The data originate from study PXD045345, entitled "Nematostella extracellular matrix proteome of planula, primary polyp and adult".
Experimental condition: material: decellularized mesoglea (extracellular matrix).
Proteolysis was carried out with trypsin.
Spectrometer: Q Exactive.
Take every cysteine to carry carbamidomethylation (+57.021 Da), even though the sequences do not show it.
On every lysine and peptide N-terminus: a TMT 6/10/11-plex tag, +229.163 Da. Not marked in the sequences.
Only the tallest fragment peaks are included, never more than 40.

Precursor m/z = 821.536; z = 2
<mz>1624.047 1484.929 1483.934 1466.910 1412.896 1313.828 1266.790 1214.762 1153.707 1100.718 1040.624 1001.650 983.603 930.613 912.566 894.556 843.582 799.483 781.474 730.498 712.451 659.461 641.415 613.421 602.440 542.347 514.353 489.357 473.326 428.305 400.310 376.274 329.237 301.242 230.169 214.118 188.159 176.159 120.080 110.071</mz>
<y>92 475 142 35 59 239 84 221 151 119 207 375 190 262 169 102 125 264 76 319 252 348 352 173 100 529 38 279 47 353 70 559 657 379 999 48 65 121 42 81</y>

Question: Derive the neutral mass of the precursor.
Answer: The value is 1641.057 Da, the product of (m/z − 1.00728) and 2.

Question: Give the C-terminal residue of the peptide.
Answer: That is lysine (K).

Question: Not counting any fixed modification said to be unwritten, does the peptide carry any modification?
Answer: No.

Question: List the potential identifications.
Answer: VVNVASLAGLLK
Est. probability: 99%
Runners-up: none

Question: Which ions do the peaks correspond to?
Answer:
376.27: y1
489.36: y2
602.44: y3
659.46: y4
730.50: y5
843.58: y6
930.61: y7
1001.65: y8
1100.72: y9
1214.76: y10
1313.83: y11
329.24: b1
428.31: b2
542.35: b3
641.42: b4
712.45: b5
799.48: b6
912.57: b7
983.60: b8
1040.62: b9
1153.71: b10
1266.79: b11
781.47: b6-H2O
894.56: b7-H2O
301.24: a1
400.31: a2
514.35: a3
613.42: a4
214.12: internal VN
230.17: intact tag